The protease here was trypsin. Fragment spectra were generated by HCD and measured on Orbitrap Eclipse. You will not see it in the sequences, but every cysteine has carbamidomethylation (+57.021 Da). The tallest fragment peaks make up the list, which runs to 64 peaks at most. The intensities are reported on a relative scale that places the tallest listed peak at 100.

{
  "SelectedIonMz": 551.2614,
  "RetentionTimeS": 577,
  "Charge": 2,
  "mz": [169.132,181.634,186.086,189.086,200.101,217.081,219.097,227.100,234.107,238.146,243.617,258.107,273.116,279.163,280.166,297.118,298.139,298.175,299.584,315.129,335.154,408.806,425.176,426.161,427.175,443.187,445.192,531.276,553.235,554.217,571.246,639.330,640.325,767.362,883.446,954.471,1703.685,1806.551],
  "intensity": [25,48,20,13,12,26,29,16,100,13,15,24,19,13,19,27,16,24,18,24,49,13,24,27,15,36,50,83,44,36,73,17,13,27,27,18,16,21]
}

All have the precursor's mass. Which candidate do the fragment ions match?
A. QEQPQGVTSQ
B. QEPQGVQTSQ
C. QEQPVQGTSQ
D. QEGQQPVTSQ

D.

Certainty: 99%
Identified fragments:
186.086 → GQ internal
189.086 → TS internal
217.081 → y2-17
234.107 → y2
258.107 → b2
280.166 → PVT-18 internal
297.118 → b3-18
298.175 → PVT internal
315.129 → b3
335.154 → y3
425.176 → b4-18
426.161 → b4-17
443.187 → b4
531.276 → y5
553.235 → b5-18
554.217 → b5-17
571.246 → b5
767.362 → b7